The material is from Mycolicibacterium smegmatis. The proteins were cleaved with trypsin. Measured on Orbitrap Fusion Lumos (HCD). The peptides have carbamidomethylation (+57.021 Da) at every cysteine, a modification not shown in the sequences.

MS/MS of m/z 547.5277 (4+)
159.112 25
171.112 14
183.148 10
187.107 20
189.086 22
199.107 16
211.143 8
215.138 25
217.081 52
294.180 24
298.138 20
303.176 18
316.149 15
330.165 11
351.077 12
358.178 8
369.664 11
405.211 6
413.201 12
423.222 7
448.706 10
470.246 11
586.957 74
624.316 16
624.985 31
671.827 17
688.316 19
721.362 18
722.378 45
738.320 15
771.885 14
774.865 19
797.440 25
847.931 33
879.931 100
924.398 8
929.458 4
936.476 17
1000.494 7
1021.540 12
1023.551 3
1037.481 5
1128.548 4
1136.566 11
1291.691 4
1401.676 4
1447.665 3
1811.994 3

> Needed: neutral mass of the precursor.
2186.082 Da, from (m/z − 1.00728) × 4.

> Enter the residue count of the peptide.
18 amino acid residues.

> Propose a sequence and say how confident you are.
VSELPIM[+15.9949]HQDWLNGKEFK (prob. 0.95)

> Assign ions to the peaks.
ion	m/z
y14²⁺	879.93
y14³⁺	586.96
SE internal	217.08
y6	722.38
y14-CH4SO²⁺	847.93
a2	159.11
y2	294.18
SE-CO internal	189.09
b2	187.11
b3-H2O	298.14
y12²⁺	774.87
y15²⁺	936.48
PIM[+15.9949]HQD internal	738.32
b3	316.15
y8	1021.54
y9	1136.57
SEL internal	330.17
LP-CO internal	183.15
PIM[+15.9949] internal	358.18
LP internal	211.14
y3	423.22
y3-H2O	405.21
y11	1401.68

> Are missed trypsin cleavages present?
1; cleavage was missed after K15.